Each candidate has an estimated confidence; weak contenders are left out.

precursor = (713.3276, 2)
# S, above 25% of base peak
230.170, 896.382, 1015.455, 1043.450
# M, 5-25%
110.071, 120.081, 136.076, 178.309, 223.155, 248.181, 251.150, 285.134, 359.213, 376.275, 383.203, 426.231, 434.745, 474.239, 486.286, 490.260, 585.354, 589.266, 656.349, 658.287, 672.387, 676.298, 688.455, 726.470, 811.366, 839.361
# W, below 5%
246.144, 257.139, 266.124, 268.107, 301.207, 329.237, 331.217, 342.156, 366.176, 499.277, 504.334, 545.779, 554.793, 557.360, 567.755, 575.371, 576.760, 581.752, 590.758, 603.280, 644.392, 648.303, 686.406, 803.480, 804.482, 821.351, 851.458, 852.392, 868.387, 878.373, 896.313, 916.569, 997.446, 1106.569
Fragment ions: 246.144 (y2 +LN) | 383.203 (y3 +H) | 359.213 (b1 +(tmt)-E) | 474.239 (b2 +D) | 589.266 (b3 +D) | 676.298 (b4 +S) | 839.361 (b5 +Y) | 896.382 (b6 +G) | 1043.450 (b7 +F) | 590.758 (b8++ +H) | 366.176 (y3-NH3) | 658.287 (b4-H2O) | 821.351 (b5-H2O) | 878.373 (b6-H2O) | 581.752 (b8-H2O++) | 331.217 (a1) | 648.303 (a4) | 811.366 (a5) | 868.387 (a6) | 1015.455 (a7) | 223.155 (internal HL-CO) | 251.150 (internal HL) | 257.139 (internal FH-CO) | 285.134 (internal FH) | 342.156 (internal GFH) | 110.071 (immonium H) | 120.081 (immonium F) | 136.076 (immonium Y) | 230.170 (cleaved tag)
Proposed sequence: (tmt)-EDDSYGFHLN
Posterior probability: 99%
Competing matches: -
Modifications: a TMT 6/10/11-plex tag on the N-terminus | Elemental formula: C60[13C]4H89N14[15N]O22 | Precursor mass error: -0.3 ppm | Explained intensity: 74% | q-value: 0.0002 | Protein match: Na(+)/H(+) exchange regulatory cofactor NHE-RF3 (Pdzk1, Q9JIL4) | Residues: 384-393 | Organism: Mus musculus | Neutral mass: 1424.641 Da | Cleavage: one end was not made by the enzyme

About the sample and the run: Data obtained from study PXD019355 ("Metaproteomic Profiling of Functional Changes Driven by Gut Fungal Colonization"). The sample comes from Mus musculus. The sample: material: jejunal tissue. Digestion was done with trypsin. Fragmentation by HCD; spectra measured on Orbitrap Fusion Lumos.